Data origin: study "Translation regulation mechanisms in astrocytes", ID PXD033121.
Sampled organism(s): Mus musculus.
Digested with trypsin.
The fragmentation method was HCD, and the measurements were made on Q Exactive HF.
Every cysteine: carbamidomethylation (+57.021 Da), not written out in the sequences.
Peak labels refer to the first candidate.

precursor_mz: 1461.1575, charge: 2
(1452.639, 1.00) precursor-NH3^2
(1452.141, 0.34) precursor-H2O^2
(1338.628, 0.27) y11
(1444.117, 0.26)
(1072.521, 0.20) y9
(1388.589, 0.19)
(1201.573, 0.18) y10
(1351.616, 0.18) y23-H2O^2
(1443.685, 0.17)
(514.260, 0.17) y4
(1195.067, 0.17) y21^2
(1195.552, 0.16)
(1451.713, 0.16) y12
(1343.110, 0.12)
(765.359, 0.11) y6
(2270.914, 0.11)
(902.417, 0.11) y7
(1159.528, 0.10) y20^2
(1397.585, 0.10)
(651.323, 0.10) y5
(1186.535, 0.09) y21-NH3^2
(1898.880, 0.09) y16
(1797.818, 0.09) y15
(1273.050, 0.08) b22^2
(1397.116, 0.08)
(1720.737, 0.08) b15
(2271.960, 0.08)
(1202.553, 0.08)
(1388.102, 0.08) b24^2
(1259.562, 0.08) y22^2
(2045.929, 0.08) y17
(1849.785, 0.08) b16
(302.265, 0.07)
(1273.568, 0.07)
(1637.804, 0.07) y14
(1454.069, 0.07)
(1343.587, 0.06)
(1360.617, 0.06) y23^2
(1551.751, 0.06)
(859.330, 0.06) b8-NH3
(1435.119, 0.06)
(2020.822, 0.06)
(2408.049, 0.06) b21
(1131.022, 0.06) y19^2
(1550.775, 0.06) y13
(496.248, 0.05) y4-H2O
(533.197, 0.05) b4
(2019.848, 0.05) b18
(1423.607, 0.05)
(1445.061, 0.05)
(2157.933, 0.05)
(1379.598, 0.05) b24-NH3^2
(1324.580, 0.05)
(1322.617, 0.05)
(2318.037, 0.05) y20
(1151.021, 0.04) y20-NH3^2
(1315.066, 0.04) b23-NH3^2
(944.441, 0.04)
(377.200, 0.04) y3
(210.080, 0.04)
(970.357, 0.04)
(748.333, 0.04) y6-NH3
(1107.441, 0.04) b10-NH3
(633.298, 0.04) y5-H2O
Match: SNW(ox)EAGNTFTCSVLHEGLHNHHTEK
P(correct): 90%
Molecular formula: C124H181N39O42S
Precursor mass error: +2.0 ppm
Cleavages seen: 20 of 24
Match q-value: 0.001
Observed mass: 2920.300 Da
Stretches of unproven order: S1-N2, N7-T8, G17-L18, T23-E24